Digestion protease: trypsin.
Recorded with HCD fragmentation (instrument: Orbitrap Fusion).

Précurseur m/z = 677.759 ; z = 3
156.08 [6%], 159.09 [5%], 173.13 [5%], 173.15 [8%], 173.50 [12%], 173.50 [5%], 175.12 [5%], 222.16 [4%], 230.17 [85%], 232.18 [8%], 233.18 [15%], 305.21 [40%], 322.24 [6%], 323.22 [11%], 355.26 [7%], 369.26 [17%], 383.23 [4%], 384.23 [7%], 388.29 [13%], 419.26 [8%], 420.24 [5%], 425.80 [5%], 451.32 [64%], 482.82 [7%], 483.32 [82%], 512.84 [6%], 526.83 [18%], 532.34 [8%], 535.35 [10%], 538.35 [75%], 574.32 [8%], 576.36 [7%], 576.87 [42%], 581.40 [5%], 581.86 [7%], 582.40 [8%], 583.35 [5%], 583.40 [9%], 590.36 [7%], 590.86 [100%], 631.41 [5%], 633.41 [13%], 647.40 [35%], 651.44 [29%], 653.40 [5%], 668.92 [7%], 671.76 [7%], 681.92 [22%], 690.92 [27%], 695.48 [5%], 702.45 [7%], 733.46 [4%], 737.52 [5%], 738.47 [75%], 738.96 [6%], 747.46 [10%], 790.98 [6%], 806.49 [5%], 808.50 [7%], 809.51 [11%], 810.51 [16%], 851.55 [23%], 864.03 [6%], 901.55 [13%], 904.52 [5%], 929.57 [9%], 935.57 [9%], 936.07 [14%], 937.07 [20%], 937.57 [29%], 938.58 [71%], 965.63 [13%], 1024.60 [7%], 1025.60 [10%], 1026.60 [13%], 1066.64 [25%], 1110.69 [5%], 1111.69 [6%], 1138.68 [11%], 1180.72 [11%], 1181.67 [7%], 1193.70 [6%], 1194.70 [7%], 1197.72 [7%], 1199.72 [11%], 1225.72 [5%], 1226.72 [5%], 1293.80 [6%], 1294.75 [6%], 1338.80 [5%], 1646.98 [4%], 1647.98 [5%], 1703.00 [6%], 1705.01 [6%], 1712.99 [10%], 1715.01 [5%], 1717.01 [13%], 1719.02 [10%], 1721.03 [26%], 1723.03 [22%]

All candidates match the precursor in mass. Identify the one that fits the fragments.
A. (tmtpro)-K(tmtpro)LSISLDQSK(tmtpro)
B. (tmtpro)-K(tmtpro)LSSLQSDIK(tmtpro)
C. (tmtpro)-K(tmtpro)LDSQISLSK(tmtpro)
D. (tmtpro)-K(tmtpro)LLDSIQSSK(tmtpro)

C, which is (tmtpro)-K(tmtpro)LDSQISLSK(tmtpro). Matched fragment ions of the b and y series: 9 for A, 9 for B, 21 for C and 9 for D.

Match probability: 0.99
What each peak is:
451.32 → y1
538.35 → y2
651.44 → y3
738.47 → y4
851.55 → y5
1066.64 → y7
1181.67 → y8
1294.75 → y9
737.52 → b1
369.26 → b1^2
425.80 → b2^2
965.63 → b3
483.32 → b3^2
526.83 → b4^2
1180.72 → b5
590.86 → b5^2
1293.80 → b6
647.40 → b6^2
690.92 → b7^2
747.46 → b8^2
790.98 → b9^2
581.86 → b5-H2O^2
681.92 → b7-H2O^2
671.76 → p-H2O^3
305.21 → tag ion